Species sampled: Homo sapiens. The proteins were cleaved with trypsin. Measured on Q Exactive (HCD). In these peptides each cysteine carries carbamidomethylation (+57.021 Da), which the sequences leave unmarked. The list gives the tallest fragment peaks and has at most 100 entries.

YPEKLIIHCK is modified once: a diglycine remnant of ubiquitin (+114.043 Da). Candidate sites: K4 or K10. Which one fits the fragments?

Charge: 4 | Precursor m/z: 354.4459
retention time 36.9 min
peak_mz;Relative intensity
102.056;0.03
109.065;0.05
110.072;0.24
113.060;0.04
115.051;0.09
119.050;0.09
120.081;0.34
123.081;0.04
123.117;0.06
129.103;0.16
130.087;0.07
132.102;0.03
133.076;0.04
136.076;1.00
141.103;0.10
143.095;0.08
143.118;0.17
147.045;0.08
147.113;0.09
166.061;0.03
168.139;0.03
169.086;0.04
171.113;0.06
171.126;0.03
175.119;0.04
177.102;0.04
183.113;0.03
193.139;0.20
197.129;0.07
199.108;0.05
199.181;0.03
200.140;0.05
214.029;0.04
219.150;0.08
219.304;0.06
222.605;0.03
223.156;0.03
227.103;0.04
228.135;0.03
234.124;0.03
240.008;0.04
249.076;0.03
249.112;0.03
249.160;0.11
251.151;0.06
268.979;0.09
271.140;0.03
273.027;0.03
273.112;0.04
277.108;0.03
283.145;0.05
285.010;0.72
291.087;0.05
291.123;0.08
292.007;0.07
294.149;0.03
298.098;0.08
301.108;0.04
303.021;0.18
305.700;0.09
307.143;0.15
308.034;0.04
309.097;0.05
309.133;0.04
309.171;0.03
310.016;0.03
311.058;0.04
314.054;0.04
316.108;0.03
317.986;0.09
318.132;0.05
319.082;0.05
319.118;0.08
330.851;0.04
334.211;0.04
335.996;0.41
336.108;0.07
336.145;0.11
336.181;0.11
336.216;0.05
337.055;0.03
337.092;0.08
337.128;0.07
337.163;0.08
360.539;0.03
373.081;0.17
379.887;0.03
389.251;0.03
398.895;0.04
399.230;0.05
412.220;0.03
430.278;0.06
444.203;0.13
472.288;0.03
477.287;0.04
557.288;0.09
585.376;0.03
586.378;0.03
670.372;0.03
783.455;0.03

The site turns out to be K4: YPEK(+114.04)LIIHCK. For y2 at 307.143, y3 at 444.203 and y4 at 557.288, K4 gives a match and placement on K10 gives none.

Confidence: fairly high
Explained peaks:
* 147.113 = y1
* 307.143 = y2
* 444.203 = y3
* 222.605 = y3(2+)
* 557.288 = y4
* 670.372 = y5
* 783.455 = y6
* 129.103 = y1-H2O
* 130.087 = y1-NH3
* 102.056 = immonium E
* 110.072 = immonium H
* 136.076 = immonium Y